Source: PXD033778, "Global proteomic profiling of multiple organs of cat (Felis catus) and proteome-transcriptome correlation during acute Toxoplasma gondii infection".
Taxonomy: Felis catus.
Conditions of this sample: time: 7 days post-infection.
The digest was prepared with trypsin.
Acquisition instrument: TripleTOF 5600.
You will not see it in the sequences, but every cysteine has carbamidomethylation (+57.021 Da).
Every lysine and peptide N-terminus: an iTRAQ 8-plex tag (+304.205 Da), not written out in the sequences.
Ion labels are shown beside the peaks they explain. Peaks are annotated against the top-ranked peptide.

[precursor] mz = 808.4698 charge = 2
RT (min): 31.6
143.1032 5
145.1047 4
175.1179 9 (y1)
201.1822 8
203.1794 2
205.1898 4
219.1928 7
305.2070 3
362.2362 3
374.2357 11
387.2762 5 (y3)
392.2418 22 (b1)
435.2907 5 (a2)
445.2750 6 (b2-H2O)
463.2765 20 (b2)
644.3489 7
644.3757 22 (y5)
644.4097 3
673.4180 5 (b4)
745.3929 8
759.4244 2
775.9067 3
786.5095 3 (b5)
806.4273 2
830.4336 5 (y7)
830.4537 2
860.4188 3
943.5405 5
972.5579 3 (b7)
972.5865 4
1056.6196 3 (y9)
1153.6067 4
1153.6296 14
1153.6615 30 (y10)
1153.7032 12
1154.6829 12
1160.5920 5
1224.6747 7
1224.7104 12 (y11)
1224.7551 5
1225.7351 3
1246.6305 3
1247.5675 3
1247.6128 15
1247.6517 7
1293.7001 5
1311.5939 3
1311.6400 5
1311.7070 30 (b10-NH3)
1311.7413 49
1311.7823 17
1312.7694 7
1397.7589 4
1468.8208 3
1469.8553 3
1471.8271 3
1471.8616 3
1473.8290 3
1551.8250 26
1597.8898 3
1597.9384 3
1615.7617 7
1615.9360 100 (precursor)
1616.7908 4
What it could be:
* SAPLIADQEVLR - firm
Modifications: only the fixed ones; Theoretical neutral mass: 1614.9248 Da; Bonds covered: 8 of 11; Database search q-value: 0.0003; Protein match: Neutral cholesterol ester hydrolase 1 (NCEH1, A0ABI7WPK8); Species: Felis catus; Measured neutral mass: 1614.925 Da